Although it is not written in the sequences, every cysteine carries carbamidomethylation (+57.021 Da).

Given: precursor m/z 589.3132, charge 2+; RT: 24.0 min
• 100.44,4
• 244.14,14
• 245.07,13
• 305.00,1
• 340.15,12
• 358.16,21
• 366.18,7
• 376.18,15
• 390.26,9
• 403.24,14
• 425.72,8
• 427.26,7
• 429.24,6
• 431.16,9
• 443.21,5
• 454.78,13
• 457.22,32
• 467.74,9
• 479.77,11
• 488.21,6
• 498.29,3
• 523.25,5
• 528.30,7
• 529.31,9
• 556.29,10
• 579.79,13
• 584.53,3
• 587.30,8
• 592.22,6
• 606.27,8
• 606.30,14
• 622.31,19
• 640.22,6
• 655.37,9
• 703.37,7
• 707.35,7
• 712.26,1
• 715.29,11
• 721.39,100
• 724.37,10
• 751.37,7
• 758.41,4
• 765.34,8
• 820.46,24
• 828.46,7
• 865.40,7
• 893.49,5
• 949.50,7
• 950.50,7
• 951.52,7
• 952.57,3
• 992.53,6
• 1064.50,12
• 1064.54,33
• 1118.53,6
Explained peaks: 721.39: y6, 1064.54: y9, 457.22: b4, 820.46: y7, 358.16: b3, 622.31: y5, 376.18: y3, 245.07: int. DE, 340.15: b3-18, 556.29: b5, 655.37: b6, 528.30: a5, 703.37: y6-18, 949.50: y8, 429.24: a4, 523.25: y4
Best candidate: IDEVVVFDNK [99%]
Modified residues: none
Molecular formula: C53H84N12O18
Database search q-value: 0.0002
Order not shown by the fragments: D8-K10

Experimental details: The specimen is from Nicotiana benthamiana. The enzyme used for digestion was trypsin.